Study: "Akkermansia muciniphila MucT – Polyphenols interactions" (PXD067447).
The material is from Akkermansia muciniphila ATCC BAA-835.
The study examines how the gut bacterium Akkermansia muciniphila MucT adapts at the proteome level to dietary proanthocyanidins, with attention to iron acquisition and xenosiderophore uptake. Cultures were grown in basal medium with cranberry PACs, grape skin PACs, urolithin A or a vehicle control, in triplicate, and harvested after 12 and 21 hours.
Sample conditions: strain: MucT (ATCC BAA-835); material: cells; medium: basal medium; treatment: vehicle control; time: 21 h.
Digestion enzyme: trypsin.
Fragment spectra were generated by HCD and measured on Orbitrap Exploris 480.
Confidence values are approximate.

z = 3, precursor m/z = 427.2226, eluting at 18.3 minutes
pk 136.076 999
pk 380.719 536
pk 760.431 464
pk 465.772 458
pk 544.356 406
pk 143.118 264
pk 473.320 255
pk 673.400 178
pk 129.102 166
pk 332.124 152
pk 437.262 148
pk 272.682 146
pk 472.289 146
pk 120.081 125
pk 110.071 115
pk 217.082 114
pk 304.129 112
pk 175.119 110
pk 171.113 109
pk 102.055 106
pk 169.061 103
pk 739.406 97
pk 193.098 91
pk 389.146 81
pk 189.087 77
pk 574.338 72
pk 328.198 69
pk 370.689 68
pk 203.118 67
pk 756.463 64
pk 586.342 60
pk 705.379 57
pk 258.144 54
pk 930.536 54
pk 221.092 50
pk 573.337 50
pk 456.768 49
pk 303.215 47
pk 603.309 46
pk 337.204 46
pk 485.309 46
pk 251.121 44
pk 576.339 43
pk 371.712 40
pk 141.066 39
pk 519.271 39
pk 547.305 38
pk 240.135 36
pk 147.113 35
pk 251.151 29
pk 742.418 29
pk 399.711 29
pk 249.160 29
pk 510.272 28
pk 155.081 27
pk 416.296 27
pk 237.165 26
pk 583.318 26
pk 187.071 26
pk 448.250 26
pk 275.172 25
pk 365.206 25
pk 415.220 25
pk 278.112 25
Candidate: EGYGLSEAGIKR (0.90)
Monoisotopic mass: 1278.6568 Da
Precursor error: -8.5 ppm
Cleavages seen: 10 of 11
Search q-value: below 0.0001
Source protein: Single-stranded-DNA-specific exonuclease RecJ (Amuc_0051, B2ULA8)
Residues: 121-132
Organism: Akkermansia muciniphila
Fragment matches:
pk 136.076 999 (imm. Y)
pk 380.719 536 (y7++)
pk 760.431 464 (y7)
pk 465.772 458 (y9++)
pk 544.356 406 (y5)
pk 143.118 264 (internal-GL-CO)
pk 473.320 255 (y4)
pk 673.400 178 (y6)
pk 129.102 166 (unassigned)
pk 332.124 152 (b3-H2O)
pk 437.262 148 (y8++)
pk 272.682 146 (y5++)
pk 472.289 146 (unassigned)
pk 120.081 125 (unassigned)
pk 110.071 115 (unassigned)
pk 217.082 114 (internal-SE)
pk 304.129 112 (unassigned)
pk 175.119 110 (y1)
pk 171.113 109 (internal-GL)
pk 102.055 106 (a1)
pk 169.061 103 (b2-H2O)
pk 739.406 97 (unassigned)
pk 193.098 91 (internal-GY-CO)
pk 389.146 81 (b4-H2O)
pk 189.087 77 (internal-SE-CO)
pk 574.338 72 (unassigned)
pk 328.198 69 (y6-H2O++)
pk 370.689 68 (unassigned)
pk 203.118 67 (unassigned)
pk 756.463 64 (unassigned)
pk 586.342 60 (unassigned)
pk 705.379 57 (unassigned)
pk 258.144 54 (internal-GLS)
pk 930.536 54 (y9)
pk 221.092 50 (internal-GY)
pk 573.337 50 (unassigned)
pk 456.768 49 (y9-H2O++)
pk 303.215 47 (y2)
pk 603.309 46 (unassigned)
pk 337.204 46 (y6++)
pk 485.309 46 (unassigned)
pk 251.121 44 (unassigned)
pk 576.339 43 (unassigned)
pk 371.712 40 (y7-H2O++)
pk 141.066 39 (unassigned)
pk 519.271 39 (unassigned)
pk 547.305 38 (y10++)
pk 240.135 36 (internal-GLS-H2O)
pk 147.113 35 (unassigned)
pk 251.151 29 (unassigned)
pk 742.418 29 (y7-H2O)
pk 399.711 29 (unassigned)
pk 249.160 29 (unassigned)
pk 510.272 28 (unassigned)
pk 155.081 27 (unassigned)
pk 416.296 27 (y3)
pk 237.165 26 (y4++)
pk 583.318 26 (unassigned)
pk 187.071 26 (b2)
pk 448.250 26 (unassigned)
pk 275.172 25 (unassigned)
pk 365.206 25 (y10+++)
pk 415.220 25 (unassigned)
pk 278.112 25 (internal-GYG)